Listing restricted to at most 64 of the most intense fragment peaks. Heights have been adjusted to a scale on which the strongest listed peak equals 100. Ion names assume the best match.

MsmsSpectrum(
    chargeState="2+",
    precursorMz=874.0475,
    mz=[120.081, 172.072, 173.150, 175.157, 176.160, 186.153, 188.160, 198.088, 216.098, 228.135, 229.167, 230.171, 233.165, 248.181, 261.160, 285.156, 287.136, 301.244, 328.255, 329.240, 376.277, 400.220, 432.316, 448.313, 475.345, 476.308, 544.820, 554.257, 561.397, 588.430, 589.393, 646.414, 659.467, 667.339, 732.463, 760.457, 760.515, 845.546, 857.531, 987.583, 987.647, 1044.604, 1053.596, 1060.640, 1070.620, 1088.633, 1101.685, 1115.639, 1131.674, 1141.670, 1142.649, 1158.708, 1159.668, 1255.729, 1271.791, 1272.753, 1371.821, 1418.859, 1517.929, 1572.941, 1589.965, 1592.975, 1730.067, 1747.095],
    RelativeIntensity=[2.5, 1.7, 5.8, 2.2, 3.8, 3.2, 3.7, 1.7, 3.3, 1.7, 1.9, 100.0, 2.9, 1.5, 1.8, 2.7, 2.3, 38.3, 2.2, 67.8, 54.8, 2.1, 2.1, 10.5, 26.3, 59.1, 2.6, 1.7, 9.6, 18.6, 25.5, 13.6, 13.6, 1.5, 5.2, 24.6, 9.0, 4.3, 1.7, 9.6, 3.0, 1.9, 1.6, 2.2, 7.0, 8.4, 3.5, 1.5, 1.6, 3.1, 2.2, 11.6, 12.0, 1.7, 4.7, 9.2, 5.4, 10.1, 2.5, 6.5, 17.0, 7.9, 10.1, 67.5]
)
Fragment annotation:
* 120.081 = F immonium
* 172.072 = internal-GN
* 198.088 = internal-NT-H2O
* 216.098 = internal-NT
* 228.135 = internal-NL
* 230.171 = tag ion
* 233.165 = internal-FI-CO
* 261.160 = internal-FI
* 285.156 = internal-IGN
* 287.136 = internal-NTA
* 301.244 = a1+
* 329.240 = b1+
* 376.277 = y1+
* 400.220 = internal-LNTA
* 448.313 = a2+
* 475.345 = y2+
* 476.308 = b2+
* 561.397 = a3+
* 588.430 = y3+
* 589.393 = b3+
* 646.414 = b4+
* 659.467 = y4+
* 732.463 = a5+
* 760.457 = b5+
* 760.515 = y5+
* 857.531 = y6-NH3+
* 987.583 = b7+
* 987.647 = y7+
* 1060.640 = a8+
* 1070.620 = b8-H2O+
* 1088.633 = b8+
* 1101.685 = y8+
* 1131.674 = a9+
* 1142.649 = b9-NH3+
* 1158.708 = y9+
* 1159.668 = b9+
* 1255.729 = b10-NH3+
* 1271.791 = y10+
* 1272.753 = b10+
* 1371.821 = b11+
* 1418.859 = y11+
* 1747.095 = p+
Interpretation: [TMT6plex]-VFIGNLNTALVK[TMT6plex]
Match probability: 90%
Other candidates: [TMT6plex]-VFIGNLNTAIVK[TMT6plex] (prob. 10%)
These differ only by I and L, which have the same mass.
Molecular formula: C76[13C]8H141N17[15N]2O20; Monoisotopic mass: 1746.0809 Da; Matched intensity: 88%; Bond coverage: 10 of 11; Stretches of unproven order: L6-N7

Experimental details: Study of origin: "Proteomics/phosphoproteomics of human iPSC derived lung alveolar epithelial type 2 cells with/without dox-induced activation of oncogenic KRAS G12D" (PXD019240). Organism(s): Homo sapiens. Experimental condition: strain: iPSC line with NKX2-1 GFP and SFTPC tdTomato reporters; material: iPSC-derived alveolar epithelial type 2 cells; genotype: doxycycline-inducible KRAS G12D in AAVS1; extract: whole proteome; tmt mix: doxycycline vs vehicle. Digestion protease: trypsin. Mass spectrometer: Q Exactive HF-X. The software merged each recognised isotope cluster into one peak at charge 1.